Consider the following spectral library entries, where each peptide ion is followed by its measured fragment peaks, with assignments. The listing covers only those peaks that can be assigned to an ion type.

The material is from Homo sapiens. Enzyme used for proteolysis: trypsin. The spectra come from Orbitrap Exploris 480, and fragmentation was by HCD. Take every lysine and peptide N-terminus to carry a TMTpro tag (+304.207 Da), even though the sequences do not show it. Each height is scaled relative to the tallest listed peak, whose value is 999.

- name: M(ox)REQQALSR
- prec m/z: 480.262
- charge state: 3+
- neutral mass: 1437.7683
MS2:
831.432/98 <y7>
494.271/71 <y8 2+>
458.930/178 <parent-CH4SO 3+>
446.273/135 <y4>
305.215/241 <intact tag>
262.151/93 <y2>
245.125/97 <y2-NH3>
175.119/999 <y1>
158.093/218 <y1-NH3>
112.087/280 <R-NH3 immonium>
END
Probability correct: 99%